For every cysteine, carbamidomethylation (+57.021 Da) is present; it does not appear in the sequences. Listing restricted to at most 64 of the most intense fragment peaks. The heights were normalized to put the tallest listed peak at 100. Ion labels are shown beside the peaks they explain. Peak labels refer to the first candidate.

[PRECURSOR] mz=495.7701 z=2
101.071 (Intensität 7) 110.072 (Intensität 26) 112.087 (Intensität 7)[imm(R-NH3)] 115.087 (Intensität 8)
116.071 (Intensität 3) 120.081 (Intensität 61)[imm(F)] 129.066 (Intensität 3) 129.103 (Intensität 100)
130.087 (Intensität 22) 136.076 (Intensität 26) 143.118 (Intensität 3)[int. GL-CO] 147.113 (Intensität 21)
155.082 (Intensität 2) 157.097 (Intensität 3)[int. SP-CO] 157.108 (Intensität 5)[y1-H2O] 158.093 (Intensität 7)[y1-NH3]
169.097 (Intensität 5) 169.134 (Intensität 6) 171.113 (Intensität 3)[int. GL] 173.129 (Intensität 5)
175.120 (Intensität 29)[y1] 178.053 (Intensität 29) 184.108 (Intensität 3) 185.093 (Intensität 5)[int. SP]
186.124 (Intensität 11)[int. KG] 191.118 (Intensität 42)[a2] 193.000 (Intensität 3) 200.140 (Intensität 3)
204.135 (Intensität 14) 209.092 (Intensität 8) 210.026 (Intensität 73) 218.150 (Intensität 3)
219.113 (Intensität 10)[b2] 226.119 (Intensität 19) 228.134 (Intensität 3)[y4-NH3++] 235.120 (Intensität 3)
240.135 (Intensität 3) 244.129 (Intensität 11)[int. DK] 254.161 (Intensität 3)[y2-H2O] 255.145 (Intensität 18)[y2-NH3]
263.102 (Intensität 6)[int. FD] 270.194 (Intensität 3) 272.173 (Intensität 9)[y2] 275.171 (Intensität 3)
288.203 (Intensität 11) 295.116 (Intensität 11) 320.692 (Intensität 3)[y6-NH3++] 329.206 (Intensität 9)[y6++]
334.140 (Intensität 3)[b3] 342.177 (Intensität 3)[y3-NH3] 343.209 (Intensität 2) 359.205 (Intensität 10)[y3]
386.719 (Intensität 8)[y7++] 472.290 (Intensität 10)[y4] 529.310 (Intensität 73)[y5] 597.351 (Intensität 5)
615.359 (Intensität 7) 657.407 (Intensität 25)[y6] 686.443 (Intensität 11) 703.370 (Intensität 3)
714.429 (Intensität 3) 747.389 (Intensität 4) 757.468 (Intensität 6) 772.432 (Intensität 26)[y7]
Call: AFDKGLSPR
Posterior probability: 0.99
Modified residues: none; Formula: C44H71N13O13; Mass error: -3.8 ppm; Cleavages seen: 7 of 8; Protein: Probable ATP-citrate synthase subunit 1 (B14D6.310, Q8X097); Location: 505-513; Order not fixed by the main ion series: A1-F2

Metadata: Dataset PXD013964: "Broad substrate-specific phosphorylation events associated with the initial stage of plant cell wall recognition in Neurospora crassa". Species: Neurospora crassa. Experimental condition: strain: FGSC 2489; genotype: wild type; medium: Vogel's salts, pre-grown on 2% sucrose; treatment: D-xylose; dose: 2 mM; time: 2 minute. The proteins had been digested by trypsin. Instrument: Q Exactive.